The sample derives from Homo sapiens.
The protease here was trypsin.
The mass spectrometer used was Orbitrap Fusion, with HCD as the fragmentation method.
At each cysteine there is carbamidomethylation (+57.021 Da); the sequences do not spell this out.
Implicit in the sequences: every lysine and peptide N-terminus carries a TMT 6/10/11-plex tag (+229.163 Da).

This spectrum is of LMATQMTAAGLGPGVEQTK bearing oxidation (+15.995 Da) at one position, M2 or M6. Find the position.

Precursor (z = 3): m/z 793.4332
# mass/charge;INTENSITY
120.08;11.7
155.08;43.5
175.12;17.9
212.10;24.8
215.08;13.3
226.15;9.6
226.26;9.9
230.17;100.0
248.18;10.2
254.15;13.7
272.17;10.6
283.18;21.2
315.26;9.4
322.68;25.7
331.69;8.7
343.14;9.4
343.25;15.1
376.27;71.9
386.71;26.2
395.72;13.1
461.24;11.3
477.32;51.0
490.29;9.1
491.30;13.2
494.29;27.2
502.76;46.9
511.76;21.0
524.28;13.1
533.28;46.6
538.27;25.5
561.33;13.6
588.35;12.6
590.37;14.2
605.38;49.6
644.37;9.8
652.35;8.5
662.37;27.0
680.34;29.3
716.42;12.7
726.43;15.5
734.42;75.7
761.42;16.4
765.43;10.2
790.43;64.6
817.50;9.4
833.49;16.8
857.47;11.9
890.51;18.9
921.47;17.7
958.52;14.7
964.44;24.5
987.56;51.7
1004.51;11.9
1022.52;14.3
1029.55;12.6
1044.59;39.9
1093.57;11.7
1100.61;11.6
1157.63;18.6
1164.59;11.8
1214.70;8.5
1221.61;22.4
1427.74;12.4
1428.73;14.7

M2 carries the modification: LM(+15.99)ATQMTAAGLGPGVEQTK. Agreement with b3 at 561.33, b4 at 662.37 and b5 at 790.43 is found for M2 but not for M6.

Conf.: 0.99
Identified fragments: 230.17 [intact tag], 734.42 [y4], 376.27 [y1], 790.43 [b5], 987.56 [y7], 477.32 [y2], 605.38 [y3], 155.08 [int(GP)], 1044.59 [y8], 494.29 [y7 2+], 662.37 [b4], 212.10 [int(GPG)], 1221.61 [b10], 890.51 [y6], 921.47 [b6], 833.49 [y5], 726.43 [b5-CH4SO], 343.25 [b1], 958.52 [b7-CH4SO], 1022.52 [b7], 254.15 [int(PGV)], 561.33 [b3], 716.42 [y4-H2O], 588.35 [y3-NH3], 857.47 [b6-CH4SO], 1004.51 [b7-H2O], 1164.59 [b9], 1093.57 [b8], 644.37 [b4-H2O], 315.26 [a1], 490.29 [b2], 1214.70 [y10]